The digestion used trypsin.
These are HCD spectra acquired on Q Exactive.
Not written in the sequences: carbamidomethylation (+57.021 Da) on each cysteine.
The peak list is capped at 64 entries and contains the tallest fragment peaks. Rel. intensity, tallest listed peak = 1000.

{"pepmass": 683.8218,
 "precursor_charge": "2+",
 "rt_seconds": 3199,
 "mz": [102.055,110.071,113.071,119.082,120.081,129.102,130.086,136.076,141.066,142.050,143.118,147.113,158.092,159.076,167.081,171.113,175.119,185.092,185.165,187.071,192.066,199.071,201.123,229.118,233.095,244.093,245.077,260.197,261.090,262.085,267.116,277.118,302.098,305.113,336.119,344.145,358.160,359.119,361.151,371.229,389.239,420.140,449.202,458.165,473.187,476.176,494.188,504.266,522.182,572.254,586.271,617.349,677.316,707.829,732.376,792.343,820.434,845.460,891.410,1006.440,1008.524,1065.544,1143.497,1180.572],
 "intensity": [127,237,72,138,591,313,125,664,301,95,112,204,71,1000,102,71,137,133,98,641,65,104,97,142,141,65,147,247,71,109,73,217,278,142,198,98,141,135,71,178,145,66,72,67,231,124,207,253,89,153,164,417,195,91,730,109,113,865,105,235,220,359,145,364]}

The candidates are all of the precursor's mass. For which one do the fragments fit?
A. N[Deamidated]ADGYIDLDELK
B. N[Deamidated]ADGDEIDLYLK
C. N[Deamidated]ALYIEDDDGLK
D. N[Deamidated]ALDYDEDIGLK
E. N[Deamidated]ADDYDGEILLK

A, which is N[Deamidated]ADGYIDLDELK.

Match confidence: highly likely
Ion assignments: 147.113: y1 | 260.197: y2 | 389.239: y3 | 504.266: y4 | 617.349: y5 | 732.376: y6 | 845.460: y7 | 1008.524: y8 | 1065.544: y9 | 1180.572: y10 | 187.071: b2 | 302.098: b3 | 359.119: b4 | 522.182: b5 | 129.102: y1-H2O | 130.086: y1-NH3 | 371.229: y3-H2O | 159.076: a2 | 494.188: a5 | 201.123: ID-CO internal | 229.118: ID internal | 244.093: ADG internal | 245.077: DE internal | 336.119: DGY internal | 344.145: DLD internal | 358.160: LDE internal | 449.202: DGYI internal | 473.187: DLDE internal | 102.055: E immonium | 136.076: Y immonium